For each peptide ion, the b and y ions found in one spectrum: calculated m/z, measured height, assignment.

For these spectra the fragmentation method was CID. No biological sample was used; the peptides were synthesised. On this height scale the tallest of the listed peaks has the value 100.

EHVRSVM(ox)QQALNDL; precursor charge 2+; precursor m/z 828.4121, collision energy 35
(267.109, 8) "b2"
(428.211, 8) "b7^2+"
(522.278, 23) "b4"
(545.293, 15) "y5"
(556.269, 31) "b9^2+"
(591.788, 15) "b10^2+"
(609.310, 8) "b5"
(673.352, 23) "y6"
(695.361, 46) "y12^2+"
(705.351, 8) "b12^2+"
(708.379, 31) "b6"
(762.865, 15) "b13^2+"
(801.410, 54) "y7"
(855.414, 38) "b7"
(948.445, 15) "y8"
(983.473, 100) "b8"
(1111.531, 46) "b9"
(1134.546, 8) "y10"
(1290.647, 15) "y11"
(1389.715, 23) "y12"

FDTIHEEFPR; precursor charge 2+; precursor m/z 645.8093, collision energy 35
(263.103, 7) "b2"
(272.172, 8) "y2"
(364.150, 15) "b3"
(407.696, 47) "y6^2+"
(419.240, 22) "y3"
(464.238, 10) "y7^2+"
(477.234, 2) "b4"
(514.762, 54) "y8^2+"
(548.283, 25) "y4"
(572.275, 14) "y9^2+"
(614.293, 18) "b5"
(677.325, 58) "y5"
(743.336, 10) "b6"
(814.384, 100) "y6"
(872.378, 16) "b7"
(927.468, 11) "y7"
(1019.447, 11) "b8"
(1028.516, 7) "y8"
(1116.500, 1) "b9"

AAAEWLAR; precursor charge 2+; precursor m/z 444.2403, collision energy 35
(143.081, 10) "b2"
(175.119, 5) "y1"
(214.119, 8) "b3"
(246.156, 18) "y2"
(273.163, 1) "y4^2+"
(337.685, 1) "y5^2+"
(343.161, 16) "b4"
(359.240, 20) "y3"
(373.203, 29) "y6^2+"
(408.722, 6) "y7^2+"
(529.241, 9) "b5"
(545.319, 100) "y4"
(642.325, 13) "b6"
(674.362, 22) "y5"
(713.362, 5) "b7"
(745.399, 48) "y6"
(816.436, 2) "y7"